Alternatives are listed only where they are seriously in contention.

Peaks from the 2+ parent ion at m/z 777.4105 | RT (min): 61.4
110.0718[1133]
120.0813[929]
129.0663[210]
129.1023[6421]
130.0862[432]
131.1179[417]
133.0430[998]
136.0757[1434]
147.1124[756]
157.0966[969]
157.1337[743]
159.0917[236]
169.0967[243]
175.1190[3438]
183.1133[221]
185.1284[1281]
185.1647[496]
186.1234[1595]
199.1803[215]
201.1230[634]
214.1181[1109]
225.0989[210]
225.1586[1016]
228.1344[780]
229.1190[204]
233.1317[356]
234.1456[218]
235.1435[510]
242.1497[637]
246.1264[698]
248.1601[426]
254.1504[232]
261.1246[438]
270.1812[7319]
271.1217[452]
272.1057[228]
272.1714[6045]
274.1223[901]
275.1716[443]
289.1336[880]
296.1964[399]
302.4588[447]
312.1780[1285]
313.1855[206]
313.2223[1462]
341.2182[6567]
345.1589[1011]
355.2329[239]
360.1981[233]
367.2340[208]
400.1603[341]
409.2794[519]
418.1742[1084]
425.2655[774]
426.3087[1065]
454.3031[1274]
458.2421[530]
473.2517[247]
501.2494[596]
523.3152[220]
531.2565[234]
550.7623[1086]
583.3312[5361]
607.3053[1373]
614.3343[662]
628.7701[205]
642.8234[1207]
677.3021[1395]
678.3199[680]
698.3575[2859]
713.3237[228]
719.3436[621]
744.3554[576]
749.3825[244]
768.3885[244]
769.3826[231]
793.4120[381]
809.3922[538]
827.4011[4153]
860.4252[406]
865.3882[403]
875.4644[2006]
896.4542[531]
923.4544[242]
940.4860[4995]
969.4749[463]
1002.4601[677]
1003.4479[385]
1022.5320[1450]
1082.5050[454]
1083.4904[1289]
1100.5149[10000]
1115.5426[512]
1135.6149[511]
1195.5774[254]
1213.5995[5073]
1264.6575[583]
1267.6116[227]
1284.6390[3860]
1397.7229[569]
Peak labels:
110.0718,imm H
129.1023,a(2)
133.0430,imm C(cam)
157.0966,b(2)
157.1337,internal IA-CO
175.1190,y(1)
185.1284,internal IA
246.1264,internal LC[+57.0215]-CO
270.1812,b(3)
274.1223,internal LC[+57.0215]
312.1780,y(2)
313.2223,a(4)
341.2182,b(4)
345.1589,internal ALC[+57.0215]
425.2655,y(3)
426.3087,a(5)
454.3031,b(5)
458.2421,internal IALC[+57.0215]
550.7623,y(9)++
583.3312,y(5)
607.3053,y(10)++
614.3343,b(6)
642.8234,y(11)++
698.3575,y(6)
809.3922,y(7)-H2O
827.4011,y(7)
923.4544,y(8)-NH3
940.4860,y(8)
1082.5050,y(9)-H2O
1083.4904,y(9)-NH3
1100.5149,y(9)
1213.5995,y(10)
1267.6116,y(11)-NH3
1284.6390,y(11)
1397.7229,y(12)
Peptide: GVIALC[+57.0215]LEDGTLHR - 99%
Chemical formula: C66H112N20O21S | Error: +2.1 ppm | Matched intensity: 67% | Bond coverage: 11 of 13 | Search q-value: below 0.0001 | From protein: Succinate dehydrogenase [ubiquinone] flavoprotein subunit, mitochondrial (100119074, A0A7M6UDF0) | Organism: Nasonia vitripennis | Stretches of unproven order: G1-V2, G10-T11

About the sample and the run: Sample: Nasonia vitripennis. Proteomic profiling of heads, legs and testes of Nasonia vitripennis males across four successive pupal stages (white, red-eyed white, bicolor, black nymph), with a focus on testis differentiation. Each tissue and stage was sampled as three independent pools of 64 wasps. Proteins were proteolysed with trypsin. MS/MS acquired on Q Exactive HF.